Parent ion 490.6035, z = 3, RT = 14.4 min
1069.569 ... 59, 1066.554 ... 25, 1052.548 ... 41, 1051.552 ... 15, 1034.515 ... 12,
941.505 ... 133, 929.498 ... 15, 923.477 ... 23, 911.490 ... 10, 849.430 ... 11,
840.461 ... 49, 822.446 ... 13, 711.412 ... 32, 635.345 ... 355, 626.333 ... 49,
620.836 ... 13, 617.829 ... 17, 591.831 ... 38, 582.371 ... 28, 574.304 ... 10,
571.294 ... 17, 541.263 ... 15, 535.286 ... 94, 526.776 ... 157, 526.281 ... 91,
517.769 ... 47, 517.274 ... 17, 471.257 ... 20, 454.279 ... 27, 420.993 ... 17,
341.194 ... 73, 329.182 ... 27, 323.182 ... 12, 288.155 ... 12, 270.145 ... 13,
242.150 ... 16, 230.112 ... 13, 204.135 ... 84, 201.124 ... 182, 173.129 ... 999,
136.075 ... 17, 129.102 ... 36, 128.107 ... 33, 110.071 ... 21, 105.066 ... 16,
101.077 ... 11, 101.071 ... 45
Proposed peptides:
1. SISIQTEEKIHGK	0.99
Mods: none
Theoretical neutral mass: 1468.7886 Da
Error: +0.1 ppm
Explained intensity: 89%
Backbone bonds with an ion: 10 of 12
From protein: Semenogelin-2 (SEMG2, Q02383)
Neutral mass: 1468.789 Da
Cleavage: one end was not made by the enzyme
Assigned peaks: 173.13 is a2; 635.35 is y11²⁺; 201.12 is b2; 526.78 is y9-NH3²⁺; 941.51 is y8; 535.29 is y9²⁺; 526.28 is y9-H2O²⁺; 204.14 is y2; 341.19 is y3; 1069.57 is y9; 626.33 is y11-H2O²⁺; 840.46 is y7; 101.07 is imm. Q; 1052.55 is y9-NH3; 591.83 is y10²⁺; 129.10 is y1-H2O; 711.41 is y6; 582.37 is y5; 329.18 is int. SIQ; 454.28 is y4; 110.07 is imm. H; 471.26 is y8²⁺; 242.15 is int. IQ; 1051.55 is y9-H2O; 270.15 is b3-H2O; 822.45 is y7-H2O; 230.11 is int. QT; 323.18 is y3-H2O; 288.16 is b3

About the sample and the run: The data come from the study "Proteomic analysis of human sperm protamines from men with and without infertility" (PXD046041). Species: Homo sapiens. Recorded for this sample: material: sperm; extract: acid-extracted protamines, gel bands of protamine 1 and 2. Proteins were subjected to digestion with trypsin. The instrument was Orbitrap Fusion Lumos.